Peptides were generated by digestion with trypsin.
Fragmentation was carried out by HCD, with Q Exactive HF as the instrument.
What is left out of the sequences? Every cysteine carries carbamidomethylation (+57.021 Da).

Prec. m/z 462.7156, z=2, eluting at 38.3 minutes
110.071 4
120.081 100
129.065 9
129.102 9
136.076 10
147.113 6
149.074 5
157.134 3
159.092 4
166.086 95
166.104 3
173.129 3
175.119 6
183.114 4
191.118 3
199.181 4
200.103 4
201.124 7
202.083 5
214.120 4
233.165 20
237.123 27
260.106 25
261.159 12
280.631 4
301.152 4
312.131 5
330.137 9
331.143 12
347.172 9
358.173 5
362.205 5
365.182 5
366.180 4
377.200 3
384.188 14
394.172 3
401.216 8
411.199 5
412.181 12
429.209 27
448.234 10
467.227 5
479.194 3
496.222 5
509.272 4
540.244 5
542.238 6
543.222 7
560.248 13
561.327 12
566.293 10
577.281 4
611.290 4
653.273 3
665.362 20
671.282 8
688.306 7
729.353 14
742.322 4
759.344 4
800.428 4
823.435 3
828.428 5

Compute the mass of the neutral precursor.
Evaluating 2 × (m/z − 1.00728) gives 923.417 Da.

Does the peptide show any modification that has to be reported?
No.

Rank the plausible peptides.
AGSNVMQAF, probability 0.99

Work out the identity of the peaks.
120.081 (Imm-F) | 129.065 (b(2)) | 166.086 (y(1)) | 200.103 (int. QA) | 202.083 (int. SN) | 214.120 (int. NV) | 237.123 (y(2)) | 260.106 (int. MQ) | 301.152 (int. SNV) | 312.131 (b(4)-H2O) | 330.137 (b(4)) | 331.143 (int. MQA) | 347.172 (y(3)-H2O) | 358.173 (int. GSNV) | 365.182 (y(3)) | 401.216 (a(5)) | 411.199 (b(5)-H2O) | 412.181 (b(5)-NH3) | 429.209 (b(5)) | 479.194 (y(4)-NH3) | 496.222 (y(4)) | 542.238 (b(6)-H2O) | 543.222 (b(6)-NH3) | 560.248 (b(6)) | 671.282 (b(7)-NH3) | 688.306 (b(7)) | 742.322 (b(8)-NH3) | 759.344 (b(8))

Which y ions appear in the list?
y1, y2, y3 and y4.

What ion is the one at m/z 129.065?
That's b(2) at m/z 129.065, in other words the first 2 residues (AG), charge 1+.

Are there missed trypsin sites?
No missed sites.